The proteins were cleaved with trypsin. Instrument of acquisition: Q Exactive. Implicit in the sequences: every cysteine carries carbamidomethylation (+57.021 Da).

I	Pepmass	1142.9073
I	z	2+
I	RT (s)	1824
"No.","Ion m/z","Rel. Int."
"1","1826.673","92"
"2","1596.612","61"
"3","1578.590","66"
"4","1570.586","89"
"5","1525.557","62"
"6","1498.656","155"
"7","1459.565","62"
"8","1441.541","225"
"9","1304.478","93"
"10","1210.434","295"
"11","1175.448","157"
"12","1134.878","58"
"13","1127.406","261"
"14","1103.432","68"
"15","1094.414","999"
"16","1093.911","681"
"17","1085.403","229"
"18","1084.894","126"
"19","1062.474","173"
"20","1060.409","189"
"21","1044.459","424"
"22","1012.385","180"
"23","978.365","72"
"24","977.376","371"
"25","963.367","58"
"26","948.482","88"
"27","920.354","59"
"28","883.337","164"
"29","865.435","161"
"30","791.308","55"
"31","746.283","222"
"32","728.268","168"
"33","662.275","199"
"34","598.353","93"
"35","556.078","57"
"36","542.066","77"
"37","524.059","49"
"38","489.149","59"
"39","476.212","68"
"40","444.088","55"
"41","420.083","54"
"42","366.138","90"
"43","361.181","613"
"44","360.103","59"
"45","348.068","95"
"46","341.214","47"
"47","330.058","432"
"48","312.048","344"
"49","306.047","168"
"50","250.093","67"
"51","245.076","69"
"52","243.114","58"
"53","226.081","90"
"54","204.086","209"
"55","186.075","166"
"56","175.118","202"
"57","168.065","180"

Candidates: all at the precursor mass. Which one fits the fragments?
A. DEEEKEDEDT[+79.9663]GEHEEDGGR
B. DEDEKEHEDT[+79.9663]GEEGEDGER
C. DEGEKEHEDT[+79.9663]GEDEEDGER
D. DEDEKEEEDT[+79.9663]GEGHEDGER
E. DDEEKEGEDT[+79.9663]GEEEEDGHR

B, which is DEDEKEHEDT[+79.9663]GEEGEDGER. Ion types: b and y; matched: 4 for A, 16 for B, 6 for C, 9 for D and 6 for E.

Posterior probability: 99%
Assignments:
175.12,y1
361.18,y3
476.21,y4
662.28,y6
791.31,y7
920.35,y8
977.38,y9
963.37,y16++
1085.40,y18++
245.08,b2
360.10,b3
489.15,b4
746.28,b6
883.34,b7
1012.39,b8
1127.41,b9
1060.41,y10-H3PO4
1175.45,y11-H3PO4
1304.48,y12-H3PO4
1441.54,y13-H3PO4
1570.59,y14-H3PO4
728.27,b6-H2O
1210.43,b10-H3PO4
1525.56,b13-H3PO4
1826.67,b16-H3PO4
1093.91,precursor-H3PO4++
1094.41,precursor-H3PO4++ isotope